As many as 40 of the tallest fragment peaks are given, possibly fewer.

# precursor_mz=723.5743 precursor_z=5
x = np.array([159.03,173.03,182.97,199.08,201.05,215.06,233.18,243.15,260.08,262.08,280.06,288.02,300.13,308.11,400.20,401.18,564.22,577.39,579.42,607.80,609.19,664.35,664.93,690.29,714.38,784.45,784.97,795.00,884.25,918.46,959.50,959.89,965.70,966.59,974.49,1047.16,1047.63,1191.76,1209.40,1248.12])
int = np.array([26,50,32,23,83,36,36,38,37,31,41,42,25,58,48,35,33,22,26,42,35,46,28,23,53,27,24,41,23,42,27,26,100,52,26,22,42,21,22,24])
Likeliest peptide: EAVC[+57.0215]FIPGEGHTLQEHQIVLVEGGRTQDLPGVK (about even)
Marked peaks: 173.03 a2; 201.05 b2; 300.13 b3; 400.20 y4; 784.45 y15++; 959.89 y27-H2O+++ or y27-NH3+++; 965.70 y27+++; 1209.40 y22++

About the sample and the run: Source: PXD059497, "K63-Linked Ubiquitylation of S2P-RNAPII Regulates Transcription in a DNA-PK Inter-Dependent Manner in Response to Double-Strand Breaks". Sample species: Homo sapiens. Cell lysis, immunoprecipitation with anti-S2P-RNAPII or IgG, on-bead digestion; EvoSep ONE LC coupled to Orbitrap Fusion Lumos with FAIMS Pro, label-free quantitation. Recorded for this sample: strain: U2OS; material: cell lysate immunoprecipitate; treatment: neocarzinostatin; time: 2 h; antibody: S2P-RNAPII; extract: immunoprecipitation, on-bead digestion. Enzyme used for proteolysis: trypsin. Mass spectrometer Orbitrap Fusion Lumos, fragmentation HCD. MS2 resolution: low (0.5 m/z tolerance).